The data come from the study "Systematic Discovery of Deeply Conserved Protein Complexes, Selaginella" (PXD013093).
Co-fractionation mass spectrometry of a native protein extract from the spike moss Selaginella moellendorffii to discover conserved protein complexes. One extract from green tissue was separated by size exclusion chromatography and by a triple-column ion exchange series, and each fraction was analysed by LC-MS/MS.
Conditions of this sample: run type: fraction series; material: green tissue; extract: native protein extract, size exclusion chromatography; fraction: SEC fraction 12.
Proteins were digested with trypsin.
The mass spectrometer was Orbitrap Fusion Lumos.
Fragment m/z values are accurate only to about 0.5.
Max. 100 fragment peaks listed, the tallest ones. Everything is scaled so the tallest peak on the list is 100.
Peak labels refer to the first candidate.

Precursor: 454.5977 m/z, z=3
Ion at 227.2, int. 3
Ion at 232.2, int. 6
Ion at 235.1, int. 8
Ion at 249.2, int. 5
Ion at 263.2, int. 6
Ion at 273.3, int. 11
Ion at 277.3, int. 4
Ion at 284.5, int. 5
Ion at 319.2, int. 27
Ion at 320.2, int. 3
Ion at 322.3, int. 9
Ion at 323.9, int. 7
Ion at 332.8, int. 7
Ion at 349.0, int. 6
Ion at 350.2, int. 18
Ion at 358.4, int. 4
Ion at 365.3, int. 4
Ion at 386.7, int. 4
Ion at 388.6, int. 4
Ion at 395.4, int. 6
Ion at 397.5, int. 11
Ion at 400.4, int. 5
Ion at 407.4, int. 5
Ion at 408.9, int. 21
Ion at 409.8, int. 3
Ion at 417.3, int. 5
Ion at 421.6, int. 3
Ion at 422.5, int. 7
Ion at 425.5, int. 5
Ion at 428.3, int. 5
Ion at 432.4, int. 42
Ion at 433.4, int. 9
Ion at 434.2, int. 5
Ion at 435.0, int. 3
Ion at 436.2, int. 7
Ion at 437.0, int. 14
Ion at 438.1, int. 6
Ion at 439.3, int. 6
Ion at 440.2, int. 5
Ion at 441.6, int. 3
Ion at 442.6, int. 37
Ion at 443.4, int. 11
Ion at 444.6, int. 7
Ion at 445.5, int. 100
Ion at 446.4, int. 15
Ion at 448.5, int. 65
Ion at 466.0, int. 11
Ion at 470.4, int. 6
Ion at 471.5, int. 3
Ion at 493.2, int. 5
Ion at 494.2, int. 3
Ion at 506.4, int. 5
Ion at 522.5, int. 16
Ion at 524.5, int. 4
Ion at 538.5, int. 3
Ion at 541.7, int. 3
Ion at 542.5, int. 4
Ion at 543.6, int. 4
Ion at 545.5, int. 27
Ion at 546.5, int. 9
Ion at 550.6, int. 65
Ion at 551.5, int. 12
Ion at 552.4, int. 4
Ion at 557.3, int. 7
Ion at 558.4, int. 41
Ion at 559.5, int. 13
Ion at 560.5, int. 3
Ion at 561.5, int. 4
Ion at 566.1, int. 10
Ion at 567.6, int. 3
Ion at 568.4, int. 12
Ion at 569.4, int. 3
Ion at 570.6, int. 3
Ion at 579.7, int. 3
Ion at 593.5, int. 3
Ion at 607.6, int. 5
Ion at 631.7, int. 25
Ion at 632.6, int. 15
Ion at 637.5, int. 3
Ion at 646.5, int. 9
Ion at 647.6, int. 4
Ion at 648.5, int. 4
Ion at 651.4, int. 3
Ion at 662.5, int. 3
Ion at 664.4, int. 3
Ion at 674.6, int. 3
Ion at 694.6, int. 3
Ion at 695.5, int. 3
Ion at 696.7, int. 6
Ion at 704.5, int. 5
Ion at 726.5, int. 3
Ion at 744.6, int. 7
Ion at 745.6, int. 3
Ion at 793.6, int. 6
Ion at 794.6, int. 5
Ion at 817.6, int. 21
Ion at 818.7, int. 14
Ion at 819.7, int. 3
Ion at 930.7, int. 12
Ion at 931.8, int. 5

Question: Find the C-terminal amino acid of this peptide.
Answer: R, that is, arginine.

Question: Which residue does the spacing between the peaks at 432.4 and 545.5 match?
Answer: The spacing comes out at 113.1. That corresponds to leucine or isoleucine (L/I), residue mass 113.1.

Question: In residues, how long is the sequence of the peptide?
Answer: 12 residues long.

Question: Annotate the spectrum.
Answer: 232.2: y2, 319.2: y3, 432.4: y4, 545.5: y5, 273.3: y5 2+, 550.6: y10 2+, 263.2: b2, 506.4: b4, 704.5: b6, 817.6: b7, 930.7: b8, 466.0: b8 2+, 522.5: b9 2+, 566.1: b10 2+, 350.2: a3, 433.4: y4 13C, 546.5: y5 13C, 818.7: b7 13C, 931.8: b8 13C

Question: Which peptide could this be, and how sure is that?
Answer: VYDKPTILISGR, probability 0.99

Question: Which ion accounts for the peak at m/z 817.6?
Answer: That peak, m/z 817.6, is b7: the first 7 residues (VYDKPTI), charge 1+.

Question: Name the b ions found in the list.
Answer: b2, b4, b6, b7, b8, b9 and b10.

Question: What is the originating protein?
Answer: Uncharacterized protein (SELMODRAFT_233951, D8SG17), residues 877 to 888 (other genes whose proteins hold it: 1).

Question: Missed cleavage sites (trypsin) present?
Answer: No site was missed.